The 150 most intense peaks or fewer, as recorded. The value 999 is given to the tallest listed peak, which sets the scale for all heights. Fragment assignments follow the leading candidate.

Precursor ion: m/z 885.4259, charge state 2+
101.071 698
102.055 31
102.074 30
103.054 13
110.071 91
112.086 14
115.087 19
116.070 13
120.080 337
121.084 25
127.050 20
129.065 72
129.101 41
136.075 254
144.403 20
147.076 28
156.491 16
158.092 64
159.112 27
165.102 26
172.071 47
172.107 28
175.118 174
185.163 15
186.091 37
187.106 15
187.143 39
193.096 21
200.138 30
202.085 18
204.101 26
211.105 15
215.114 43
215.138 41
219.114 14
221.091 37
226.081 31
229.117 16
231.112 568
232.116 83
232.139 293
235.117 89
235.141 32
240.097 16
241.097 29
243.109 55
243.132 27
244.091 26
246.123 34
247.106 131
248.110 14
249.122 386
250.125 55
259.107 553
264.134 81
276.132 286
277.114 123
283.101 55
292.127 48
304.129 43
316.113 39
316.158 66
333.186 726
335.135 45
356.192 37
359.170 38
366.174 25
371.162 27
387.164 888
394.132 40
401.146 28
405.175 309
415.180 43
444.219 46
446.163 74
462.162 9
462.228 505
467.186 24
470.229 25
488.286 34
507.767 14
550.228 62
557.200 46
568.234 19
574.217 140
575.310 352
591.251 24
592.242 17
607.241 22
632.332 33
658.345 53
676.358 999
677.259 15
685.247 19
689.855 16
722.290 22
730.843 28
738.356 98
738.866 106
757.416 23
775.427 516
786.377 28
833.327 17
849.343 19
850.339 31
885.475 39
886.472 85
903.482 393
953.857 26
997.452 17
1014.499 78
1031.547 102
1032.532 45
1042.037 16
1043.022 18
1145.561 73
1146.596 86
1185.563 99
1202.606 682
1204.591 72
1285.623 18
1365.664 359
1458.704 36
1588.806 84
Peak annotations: 175.118 is y1; 232.139 is y2; 333.186 is y3; 462.228 is y4; 575.310 is y5; 676.358 is y6; 775.427 is y7; 903.482 is y8; 1031.547 is y9; 1202.606 is y11; 1365.664 is y12; 277.114 is b2; 405.175 is b3; 568.234 is b4; 158.092 is y1-NH3; 215.114 is y2-NH3; 316.158 is y3-NH3; 444.219 is y4-H2O; 658.345 is y6-H2O; 757.416 is y7-H2O; 507.767 is y9-NH3(2+); 738.356 is y13-H2O(2+); 259.107 is b2-H2O; 387.164 is b3-H2O; 550.228 is b4-H2O; 607.241 is b5-H2O; 849.343 is b7-H2O; 850.339 is b7-NH3; 102.055 is a1; 249.122 is a2; 172.071 is int(GN); 187.143 is int(TL-CO); 193.096 is int(YG-CO); 215.138 is int(TL); 221.091 is int(YG); 243.109 is int(NQ); 243.132 is int(LE); 264.134 is int(QY-CO); 276.132 is int(FQ); 292.127 is int(QY); 335.135 is int(YGN); 356.192 is int(QQV); 371.162 is int(NQQ); 470.229 is int(NQQV); 101.071 is Q immonium; 112.086 is R-NH3 immonium; 120.080 is F immonium; 136.075 is Y immonium; 102.074 is Q immonium 13C; 121.084 is F immonium 13C; 250.125 is a2 13C
Plausible peptides: {"EFQYGNQQVTLETGR": "99%"}
Modifications: none; Elemental formula: C76H116N22O27; Calculated mass: 1768.8380 Da; Backbone bonds with an ion: 12 of 14; Precursor neutral mass: 1768.837 Da

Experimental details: Proteins were cut into peptides with trypsin. Instrument used: Q Exactive. Where isotope peaks gave a fragment's charge, it was converted to its singly charged m/z.